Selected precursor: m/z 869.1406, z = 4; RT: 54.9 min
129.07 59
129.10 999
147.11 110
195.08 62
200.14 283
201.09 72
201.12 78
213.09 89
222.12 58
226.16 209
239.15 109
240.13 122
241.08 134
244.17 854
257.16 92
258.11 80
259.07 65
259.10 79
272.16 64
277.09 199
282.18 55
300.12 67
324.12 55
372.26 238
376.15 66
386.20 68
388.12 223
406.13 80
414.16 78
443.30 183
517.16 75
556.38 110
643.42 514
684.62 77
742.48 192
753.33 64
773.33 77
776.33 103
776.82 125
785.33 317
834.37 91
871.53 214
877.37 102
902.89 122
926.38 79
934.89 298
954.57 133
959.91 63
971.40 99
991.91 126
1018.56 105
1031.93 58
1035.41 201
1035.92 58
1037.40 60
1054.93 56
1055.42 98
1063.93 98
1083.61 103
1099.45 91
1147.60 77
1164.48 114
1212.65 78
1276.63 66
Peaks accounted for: 129.07 int(GA), 129.10 y1-H2O, 147.11 y1, 200.14 int(AK), 201.09 int(AE), 201.12 int(SL), 226.16 y2-H2O, 239.15 b2-H2O, 240.13 b2-NH3, 244.17 y2, 257.16 b2, 258.11 int(QE), 259.07 int(EM(ox)-H2O), 272.16 int(SLA), 277.09 int(EM(ox)), 300.12 int(PSD), 372.26 y3, 376.15 int(M(ox)EV), 386.20 b3, 388.12 int(EEM(ox)-H2O), 406.13 int(EEM(ox)), 414.16 int(PSDN), 443.30 y4, 556.38 y5, 643.42 y6, 742.48 y7, 773.33 b6, 776.82 b13-NH3++, 785.33 b13++, 871.53 y8, 877.37 b15++, 926.38 b16-NH3++, 934.89 b16++, 954.57 y9-CH4SO, 971.40 b8-CH4SO, 991.91 b17++, 1018.56 y9, 1035.41 b8, 1054.93 b19-H2O++, 1055.42 b19-NH3++, 1063.93 b19++, 1083.61 y10-CH4SO, 1099.45 b20++, 1147.60 y10, 1212.65 y11-CH4SO
First choice: KQEEEEM(ox)DFRSGSPSDNSGAEEM(ox)EVSLAKPK
Confidence: confident, 99%
Next best: nothing close
Formula: C141H225N39O59S2; Explained intensity: 84%; Bond coverage: 20 of 30; Protein match: RAC-alpha serine/threonine-protein kinase (AKT1, P31749); Organism: Homo sapiens; Neutral mass: 3472.533 Da; Order taken from the database: K1-Q2, M7-D8, F9-S13, P14-S15, S18-G19

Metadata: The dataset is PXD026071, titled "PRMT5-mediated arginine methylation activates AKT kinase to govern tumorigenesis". Sample origin: Homo sapiens. The study asks whether arginine methylation directly regulates AKT kinase activity and identifies PRMT5-mediated symmetric dimethylation of AKT1 at R391. For mass spectrometry, HA-AKT1 was expressed in HEK293T cells, immunoprecipitated, gel-purified and digested to map the methylation site. Recorded for this sample: strain: HEK293T; material: cells; genotype: HA-AKT1 overexpression; time: 48 h post transfection; extract: HA immunoprecipitation, AKT1 gel band. Proteolysis: trypsin. Acquisition: HCD on Orbitrap Fusion Lumos.